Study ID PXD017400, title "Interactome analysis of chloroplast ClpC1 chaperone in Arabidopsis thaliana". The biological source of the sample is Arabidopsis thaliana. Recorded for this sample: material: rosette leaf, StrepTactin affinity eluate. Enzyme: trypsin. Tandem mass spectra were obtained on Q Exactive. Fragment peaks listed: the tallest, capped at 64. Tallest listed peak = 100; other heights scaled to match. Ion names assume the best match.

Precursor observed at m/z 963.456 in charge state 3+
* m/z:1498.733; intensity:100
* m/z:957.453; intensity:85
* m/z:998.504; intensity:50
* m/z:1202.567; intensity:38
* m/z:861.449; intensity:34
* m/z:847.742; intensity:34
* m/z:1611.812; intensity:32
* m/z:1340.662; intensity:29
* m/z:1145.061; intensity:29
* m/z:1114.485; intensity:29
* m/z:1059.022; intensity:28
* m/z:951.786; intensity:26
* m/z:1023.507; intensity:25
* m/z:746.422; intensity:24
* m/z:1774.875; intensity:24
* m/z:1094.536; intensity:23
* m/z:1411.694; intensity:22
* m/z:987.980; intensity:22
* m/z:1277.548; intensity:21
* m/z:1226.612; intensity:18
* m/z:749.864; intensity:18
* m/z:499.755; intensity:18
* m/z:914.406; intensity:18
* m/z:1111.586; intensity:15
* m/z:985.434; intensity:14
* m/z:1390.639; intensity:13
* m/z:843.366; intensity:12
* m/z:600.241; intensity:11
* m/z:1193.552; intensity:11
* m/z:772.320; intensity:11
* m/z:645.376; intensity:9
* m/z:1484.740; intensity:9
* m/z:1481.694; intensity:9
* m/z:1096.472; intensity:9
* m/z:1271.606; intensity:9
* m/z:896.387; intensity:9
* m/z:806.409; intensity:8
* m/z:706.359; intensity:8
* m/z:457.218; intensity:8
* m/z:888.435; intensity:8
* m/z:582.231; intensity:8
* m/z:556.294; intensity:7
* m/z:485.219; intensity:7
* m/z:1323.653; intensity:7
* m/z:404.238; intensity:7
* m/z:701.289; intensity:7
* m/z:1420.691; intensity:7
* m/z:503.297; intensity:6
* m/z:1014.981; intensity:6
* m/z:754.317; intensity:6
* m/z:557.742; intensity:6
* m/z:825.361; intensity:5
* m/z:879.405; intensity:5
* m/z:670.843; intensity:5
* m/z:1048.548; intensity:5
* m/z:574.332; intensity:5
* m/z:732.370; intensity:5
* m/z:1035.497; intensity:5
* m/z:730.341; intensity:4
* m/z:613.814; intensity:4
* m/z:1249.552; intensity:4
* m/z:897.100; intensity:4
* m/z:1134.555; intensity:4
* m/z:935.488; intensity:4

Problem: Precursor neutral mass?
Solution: Mass (neutral) 2887.346 Da, computed as (m/z − 1.00728) × 3.

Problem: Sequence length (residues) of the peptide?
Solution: Peptide length = 28 residues.

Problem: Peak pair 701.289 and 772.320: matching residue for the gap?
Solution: The two peaks differ by 71.031; this matches alanine (A), residue mass 71.037.

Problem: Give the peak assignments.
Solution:
| m/z | ion |
|---|---|
| 503.297 | y(5) |
| 574.332 | y(6) |
| 645.376 | y(7) |
| 746.422 | y(8) |
| 861.449 | y(9) |
| 998.504 | y(10) |
| 499.755 | y(10)++ |
| 1111.586 | y(11) |
| 556.294 | y(11)++ |
| 1226.612 | y(12) |
| 613.814 | y(12)++ |
| 1340.662 | y(13) |
| 670.843 | y(13)++ |
| 1411.694 | y(14) |
| 706.359 | y(14)++ |
| 1498.733 | y(15) |
| 749.864 | y(15)++ |
| 1611.812 | y(16) |
| 806.409 | y(16)++ |
| 1774.875 | y(17) |
| 987.980 | y(19)++ |
| 1023.507 | y(20)++ |
| 1059.022 | y(21)++ |
| 1094.536 | y(22)++ |
| 1145.061 | y(23)++ |
| 1202.567 | y(24)++ |
| 847.742 | y(25)+++ |
| 485.219 | b(4) |
| 600.241 | b(5) |
| 701.289 | b(6) |
| 772.320 | b(7) |
| 843.366 | b(8) |
| 914.406 | b(9) |
| 985.434 | b(10) |
| 1114.485 | b(11) |
| 557.742 | b(11)++ |
| 1277.548 | b(12) |
| 1390.639 | b(13) |
| 1193.552 | b(23)++ |
| 1323.653 | y(13)-NH3 |
| 1481.694 | y(15)-NH3 |
| 1014.981 | y(20)-NH3++ |
| 582.231 | b(5)-H2O |
| 754.317 | b(7)-H2O |
| 825.361 | b(8)-H2O |
| 896.387 | b(9)-H2O |
| 1096.472 | b(11)-H2O |
| 730.341 | b(14)-H2O++ |
| 457.218 | a(4) |
| 1249.552 | a(12) |
| 957.453 | precursor-H2O+++ |

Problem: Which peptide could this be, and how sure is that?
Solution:
1. EAFHDTAAAAEYISANDLHDTAAVASAR	high